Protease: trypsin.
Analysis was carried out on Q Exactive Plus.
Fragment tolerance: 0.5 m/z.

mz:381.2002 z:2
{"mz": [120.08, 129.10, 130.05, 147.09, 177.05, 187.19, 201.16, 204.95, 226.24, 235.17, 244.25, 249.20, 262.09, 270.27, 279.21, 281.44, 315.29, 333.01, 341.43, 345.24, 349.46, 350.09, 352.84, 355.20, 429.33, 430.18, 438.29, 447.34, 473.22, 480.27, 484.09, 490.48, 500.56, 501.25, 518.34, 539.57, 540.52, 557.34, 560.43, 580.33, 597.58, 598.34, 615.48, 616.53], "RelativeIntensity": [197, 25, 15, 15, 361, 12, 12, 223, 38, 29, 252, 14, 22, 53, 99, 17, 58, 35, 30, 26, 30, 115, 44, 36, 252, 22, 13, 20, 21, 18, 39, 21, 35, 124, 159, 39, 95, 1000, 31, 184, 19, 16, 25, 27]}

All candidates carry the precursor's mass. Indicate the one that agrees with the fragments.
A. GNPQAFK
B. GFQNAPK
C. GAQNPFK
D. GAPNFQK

The peptide is GFQNAPK (B).

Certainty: 99%
Peak labels:
244.25 → y2
429.33 → y4
557.34 → y5
279.21 → y5^2+
352.84 → y6^2+
518.34 → b5
615.48 → b6
129.10 → y1-H2O
226.24 → y2-H2O
187.19 → b2-H2O
501.25 → b5-NH3
177.05 → a2
120.08 → immonium F